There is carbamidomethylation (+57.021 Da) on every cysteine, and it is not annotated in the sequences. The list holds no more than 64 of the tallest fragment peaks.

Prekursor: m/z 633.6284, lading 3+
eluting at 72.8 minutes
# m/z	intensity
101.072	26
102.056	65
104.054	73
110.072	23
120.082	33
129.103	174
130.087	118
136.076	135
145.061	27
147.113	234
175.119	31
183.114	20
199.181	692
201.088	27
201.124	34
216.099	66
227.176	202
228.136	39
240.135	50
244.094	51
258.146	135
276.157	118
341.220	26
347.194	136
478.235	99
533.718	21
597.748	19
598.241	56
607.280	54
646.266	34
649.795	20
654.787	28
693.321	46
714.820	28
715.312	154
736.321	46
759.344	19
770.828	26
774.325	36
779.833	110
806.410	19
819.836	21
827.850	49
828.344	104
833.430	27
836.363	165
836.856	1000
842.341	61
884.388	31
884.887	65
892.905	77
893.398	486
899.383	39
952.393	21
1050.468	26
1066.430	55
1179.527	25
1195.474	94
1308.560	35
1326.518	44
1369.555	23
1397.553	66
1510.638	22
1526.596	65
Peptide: ILNEMRDQYEQ[Deamidated]MAEK [99%]
PTMs: deamidation on Q11 | Chemical formula: C79H127N21O29S2 | Theoretical neutral mass: 1897.8550 Da | Precursor mass error: +4.4 ppm | Matched intensity: 77% | Backbone bonds with an ion: 12 of 14 | Protein: Keratin, type I cytoskeletal 16 (KRT16, P08779) | Taxon: Homo sapiens | Order not shown by the fragments: R6-Q8
Explained peaks: Q immonium (101.072), E immonium (102.056), M immonium (104.054), y_1-H2O (129.103), y_1-NH3 (130.087), Y immonium (136.076), y_1 (147.113), a_2 (199.181), AE internal (201.088), NE-CO internal (216.099), b_2 (227.176), LN internal (228.136), NE internal (244.094), y_2-H2O (258.146), y_2 (276.157), b_3 (341.220), y_3 (347.194), y_4 (478.235), y_5 (607.280), y_10^2 (649.795), y_11^2 (715.312), y_6 (736.321), y_12-H2O^2 (770.828), y_12^2 (779.833), y_13-H2O^2 (827.850), y_13-NH3^2 (828.344), y_13^2 (836.856), y_14-H2O^2 (884.388), y_14-NH3^2 (884.887), y_14^2 (893.398), y_7 (899.383)

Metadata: Organism: Homo sapiens. Experimental condition: material: saliva; clinical group: healthy. Enzyme: trypsin. Tandem mass spectra were obtained by HCD.